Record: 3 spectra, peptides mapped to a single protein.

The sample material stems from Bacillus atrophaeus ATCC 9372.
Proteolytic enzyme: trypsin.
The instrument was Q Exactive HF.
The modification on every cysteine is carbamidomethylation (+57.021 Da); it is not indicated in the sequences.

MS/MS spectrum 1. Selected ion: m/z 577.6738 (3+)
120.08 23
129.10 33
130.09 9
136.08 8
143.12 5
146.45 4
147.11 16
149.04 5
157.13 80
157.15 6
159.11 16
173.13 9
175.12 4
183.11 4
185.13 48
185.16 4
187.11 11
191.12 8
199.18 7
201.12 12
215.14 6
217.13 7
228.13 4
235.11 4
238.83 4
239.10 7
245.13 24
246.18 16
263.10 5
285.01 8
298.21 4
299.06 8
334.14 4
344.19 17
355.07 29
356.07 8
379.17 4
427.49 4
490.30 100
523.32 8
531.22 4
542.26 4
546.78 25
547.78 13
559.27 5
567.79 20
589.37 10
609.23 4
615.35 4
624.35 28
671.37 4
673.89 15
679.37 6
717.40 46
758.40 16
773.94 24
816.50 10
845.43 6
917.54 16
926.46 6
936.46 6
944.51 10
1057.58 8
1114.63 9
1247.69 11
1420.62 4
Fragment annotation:
y_1 +K	147.11
y_2 +V	246.18
y_4 +PF	490.30
y_5 +V	589.37
y_7 +NL	816.50
y_8 +T	917.54
y_9 2+ +K	523.32
y_11 +SD	1247.69
y_11 2+	624.35
y_12 2+ +V	673.89
y_13 2+ +S	717.40
y_14 2+ +I	773.94
b_2 +AL	185.13
b_3 +I	298.21
y_1-H2O	129.10
y_1-NH3	130.09
y_11-H2O 2+	615.35
a_2	157.13
int SV-CO	159.11
int IS-CO	173.13
int IS-H2O	183.11
int SV	187.11
int IS	201.12
int PF-CO	217.13
int NL	228.13
int PF	245.13
int KTN	344.19
imm F	120.08
Proposed peptide: ALISVSDKTNLVPFVK
Chance of being right: 0.99
Could also be: none in contention

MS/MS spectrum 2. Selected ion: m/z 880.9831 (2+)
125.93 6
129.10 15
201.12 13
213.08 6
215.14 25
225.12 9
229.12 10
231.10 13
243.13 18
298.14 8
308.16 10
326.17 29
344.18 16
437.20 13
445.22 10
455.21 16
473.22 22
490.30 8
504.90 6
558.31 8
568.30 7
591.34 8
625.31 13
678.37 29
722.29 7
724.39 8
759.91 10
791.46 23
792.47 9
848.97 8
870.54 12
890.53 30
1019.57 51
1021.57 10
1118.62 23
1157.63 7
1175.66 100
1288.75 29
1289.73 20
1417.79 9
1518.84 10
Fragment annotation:
y_5	490.30
y_6 +T	591.34
y_7 +S	678.37
y_8 +I	791.46
y_9 +V	890.53
y_10 +E	1019.57
y_11 +V	1118.62
y_12 +G	1175.66
y_13 +L	1288.75
y_14 +E	1417.79
y_15 +T	1518.84
y_15 2+	759.91
b_2 +EL	243.13
b_3 +T	344.18
b_4 +E	473.22
y_1-H2O	129.10
b_2-H2O	225.12
b_3-H2O	326.17
b_4-H2O	455.21
b_5-H2O	568.30
b_6-H2O	625.31
b_7-H2O	724.39
a_2	215.14
a_4	445.22
int IS	201.12
int TE-H2O	213.08
int VE	229.12
int TE	231.10
Proposed peptide: ELTELGVEVISTGGTKK
Chance of being right: 0.99
Could also be: none in contention

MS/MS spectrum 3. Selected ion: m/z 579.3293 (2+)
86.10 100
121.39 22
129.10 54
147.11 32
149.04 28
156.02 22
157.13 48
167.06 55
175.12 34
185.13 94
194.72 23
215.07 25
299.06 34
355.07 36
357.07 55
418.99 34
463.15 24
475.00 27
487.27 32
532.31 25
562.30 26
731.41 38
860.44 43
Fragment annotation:
y_1 +K	147.11
y_5	532.31
y_7 +QA	731.41
y_8 +E	860.44
y_9 2+ +I	487.27
b_2 +IA	185.13
y_1-H2O	129.10
a_2	157.13
imm L/I	86.10
Proposed peptide: IAIEQAGEKAK
Chance of being right: 0.99
Could also be: none in contention

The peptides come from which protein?
Bifunctional purine biosynthesis protein PurH (purH, A0ABM5LTC5).

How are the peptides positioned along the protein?
ALISVSDKTNLVPFVK (6-21), ELTELGVEVISTGGTKK (22-38), IAIEQAGEKAK (442-452).

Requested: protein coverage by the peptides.
Residues covered: 44; residues in the protein: 512; coverage: 9%.